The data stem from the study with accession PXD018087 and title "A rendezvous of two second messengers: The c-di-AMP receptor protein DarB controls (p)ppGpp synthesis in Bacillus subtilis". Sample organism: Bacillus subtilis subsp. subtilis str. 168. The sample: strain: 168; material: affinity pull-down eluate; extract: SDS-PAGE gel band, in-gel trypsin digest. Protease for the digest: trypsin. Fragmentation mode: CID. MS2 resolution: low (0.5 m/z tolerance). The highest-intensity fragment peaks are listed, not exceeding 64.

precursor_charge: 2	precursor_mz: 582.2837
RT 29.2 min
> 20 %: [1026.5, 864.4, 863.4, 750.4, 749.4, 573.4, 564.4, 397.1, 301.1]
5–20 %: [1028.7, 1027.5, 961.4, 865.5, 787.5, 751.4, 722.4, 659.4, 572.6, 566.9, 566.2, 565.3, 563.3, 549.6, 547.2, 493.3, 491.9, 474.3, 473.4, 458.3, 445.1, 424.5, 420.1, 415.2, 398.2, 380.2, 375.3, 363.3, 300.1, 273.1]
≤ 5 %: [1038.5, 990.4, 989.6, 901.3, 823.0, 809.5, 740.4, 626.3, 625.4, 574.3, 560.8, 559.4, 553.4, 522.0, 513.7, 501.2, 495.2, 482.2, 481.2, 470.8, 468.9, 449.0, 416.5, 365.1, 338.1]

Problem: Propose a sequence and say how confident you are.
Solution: HYNPNLSYR [99%]

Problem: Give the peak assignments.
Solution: 749.4 y(6); 375.3 y(6)^2+; 863.4 y(7); 1026.5 y(8); 301.1 b(2); 415.2 b(3); 989.6 b(8); 397.1 b(3)-H2O; 495.2 b(4)-NH3; 722.4 b(6)-NH3; 273.1 a(2); 961.4 a(8); 573.4 prec-H2O^2+; 750.4 y(6) M+1; 864.4 y(7) M+1; 1027.5 y(8) M+1

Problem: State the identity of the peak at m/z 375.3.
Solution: You are looking at y(6)^2+ at m/z 375.3, which corresponds to the last 6 residues (PNLSYR), charge 2+.